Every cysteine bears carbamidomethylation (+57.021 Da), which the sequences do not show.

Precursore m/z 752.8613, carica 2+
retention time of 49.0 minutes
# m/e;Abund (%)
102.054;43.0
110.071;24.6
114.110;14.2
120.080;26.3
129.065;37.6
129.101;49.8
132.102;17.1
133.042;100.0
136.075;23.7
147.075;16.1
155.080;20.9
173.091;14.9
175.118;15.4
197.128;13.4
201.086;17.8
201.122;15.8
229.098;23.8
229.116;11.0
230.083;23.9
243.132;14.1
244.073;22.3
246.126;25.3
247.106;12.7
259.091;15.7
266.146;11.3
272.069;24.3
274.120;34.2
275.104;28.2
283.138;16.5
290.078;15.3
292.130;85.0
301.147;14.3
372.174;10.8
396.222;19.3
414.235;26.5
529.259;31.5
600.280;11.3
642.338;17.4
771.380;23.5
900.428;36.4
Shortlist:
* DGKLDLEELAECL [99%]
PTMs: only the fixed ones; Precursor mass error: -3.1 ppm; Matched intensity: 47%; Protein: Uncharacterized protein (CLF_104621, G7YNX5); Species: Clonorchis sinensis; Measured neutral mass: 1503.708 Da; Cleavage: one end was not made by the enzyme; Stretches of unproven order: D1-K3, L9-E11
Assignments: 132.102 y_1, 292.130 y_2, 301.147 b_3, 414.235 b_4, 529.259 b_5, 642.338 b_6, 771.380 b_7, 900.428 b_8, 274.120 y_2-H2O, 283.138 b_3-H2O, 396.222 b_4-H2O, 372.174 internal LEE, 102.054 immonium E, 133.042 immonium C(cam)

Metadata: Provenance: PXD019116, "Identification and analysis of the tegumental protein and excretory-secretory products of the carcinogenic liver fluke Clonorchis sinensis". Organisms in this study: Rattus norvegicus and Clonorchis sinensis. Proteome characterisation of adult Clonorchis sinensis liver flukes, a carcinogenic parasite, to find excretory-secretory products, tegument proteins and outer surface proteins. Three fractions were each analysed once: 6-h culture supernatant, sequentially extracted tegument, and surface-biotinylated proteins purified by streptavidin. Cleavage enzyme: trypsin. Acquisition instrument: LTQ Orbitrap Elite.